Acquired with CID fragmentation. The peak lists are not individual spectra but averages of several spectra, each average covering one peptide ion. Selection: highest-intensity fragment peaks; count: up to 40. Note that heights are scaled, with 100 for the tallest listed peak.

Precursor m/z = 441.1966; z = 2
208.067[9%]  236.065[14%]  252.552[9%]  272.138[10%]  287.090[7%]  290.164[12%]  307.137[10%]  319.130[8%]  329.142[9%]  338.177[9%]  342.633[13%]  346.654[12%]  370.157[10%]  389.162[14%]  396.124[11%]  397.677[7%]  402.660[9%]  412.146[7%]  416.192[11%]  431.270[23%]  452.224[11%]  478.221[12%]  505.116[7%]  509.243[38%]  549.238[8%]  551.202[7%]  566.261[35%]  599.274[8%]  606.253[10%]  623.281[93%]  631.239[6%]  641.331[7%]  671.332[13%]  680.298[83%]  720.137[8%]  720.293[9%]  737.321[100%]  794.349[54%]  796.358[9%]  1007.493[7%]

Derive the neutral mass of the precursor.
Applying (m/z − 1.00728) × 2 yields 880.379 Da.

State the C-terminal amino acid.
Arginine, R.

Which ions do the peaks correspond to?
452.22 = y3 | 509.24 = y4 | 566.26 = y5 | 623.28 = y6 | 680.30 = y7 | 737.32 = y8 | 794.35 = y9 | 397.68 = y9^2 | 272.14 = y2-NH3 | 549.24 = y5-NH3 | 606.25 = y6-NH3 | 720.29 = y8-NH3 | 389.16 = y9-NH3^2 | 412.15 = b7-H2O

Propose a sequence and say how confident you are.
SGGGGGGYNR
Match confidence: confident, 99%

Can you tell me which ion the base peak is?
The peak at m/z 737.321 is y8: the last 8 residues (GGGGGYNR), charge 1+.

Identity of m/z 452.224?
Ion: y3. m/z: 452.224. Corresponds to the last 3 residues (YNR), charge 1+.

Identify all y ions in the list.
y3, y4, y5, y6, y7, y8 and y9.